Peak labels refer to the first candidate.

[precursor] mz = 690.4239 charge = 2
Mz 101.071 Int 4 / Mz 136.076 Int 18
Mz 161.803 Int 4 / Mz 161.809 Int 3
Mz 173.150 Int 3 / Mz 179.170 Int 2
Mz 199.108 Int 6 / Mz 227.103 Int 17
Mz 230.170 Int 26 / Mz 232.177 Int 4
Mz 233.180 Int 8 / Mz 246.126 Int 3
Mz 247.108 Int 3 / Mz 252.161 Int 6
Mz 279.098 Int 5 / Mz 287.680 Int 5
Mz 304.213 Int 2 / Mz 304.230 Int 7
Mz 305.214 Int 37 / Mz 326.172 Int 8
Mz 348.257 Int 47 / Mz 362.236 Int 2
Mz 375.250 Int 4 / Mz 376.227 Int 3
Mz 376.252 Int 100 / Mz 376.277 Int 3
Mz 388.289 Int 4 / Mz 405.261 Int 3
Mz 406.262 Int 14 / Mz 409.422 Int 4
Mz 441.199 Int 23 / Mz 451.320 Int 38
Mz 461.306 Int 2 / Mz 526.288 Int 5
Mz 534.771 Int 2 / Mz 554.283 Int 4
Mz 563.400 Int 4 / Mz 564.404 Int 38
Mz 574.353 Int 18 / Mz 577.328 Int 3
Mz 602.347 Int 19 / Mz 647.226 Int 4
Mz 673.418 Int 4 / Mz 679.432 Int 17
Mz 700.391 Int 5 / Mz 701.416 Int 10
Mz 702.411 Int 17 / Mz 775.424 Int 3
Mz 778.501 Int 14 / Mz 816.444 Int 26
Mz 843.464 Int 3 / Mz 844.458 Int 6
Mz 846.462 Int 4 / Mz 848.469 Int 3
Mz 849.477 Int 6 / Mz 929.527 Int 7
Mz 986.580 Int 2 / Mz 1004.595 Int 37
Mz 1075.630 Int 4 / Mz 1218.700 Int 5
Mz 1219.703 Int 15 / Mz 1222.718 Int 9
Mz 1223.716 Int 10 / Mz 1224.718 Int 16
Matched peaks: {"451.320": "y1", "564.404": "y2", "679.432": "y3", "778.501": "y4", "1004.595": "y6", "376.252": "b1", "602.347": "b3", "701.416": "b4", "816.444": "b5", "929.527": "b6", "986.580": "y6-H2O", "348.257": "a1", "574.353": "a3", "673.418": "a4", "199.108": "internal PE-CO", "227.103": "internal PE", "326.172": "internal PEV", "441.199": "internal PEVD", "554.283": "internal PEVDI", "305.214": "whole tag"}
Assignment: (+304.21)-APEVDIK(+304.21)
Estimated confidence: firm
Lower-ranked matches: none in contention
Mods: a TMTpro tag on the N-terminus and a TMTpro tag on K7; Chemical formula: C50[13C]14H108N10[15N]4O18; Monoisotopic mass: 1378.8317 Da; Precursor mass error: +1.1 ppm; Explained intensity: 64%; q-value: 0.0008; Protein's organism: Homo sapiens; Observed mass: 1378.833 Da; Order taken from the database: P2-E3

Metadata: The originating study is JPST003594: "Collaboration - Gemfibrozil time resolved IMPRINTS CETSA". Organism of origin: Homo sapiens. Sample conditions: strain: PC3; fraction: 7. Digestion: trypsin. Fragmentation: HCD; instrument: Q Exactive.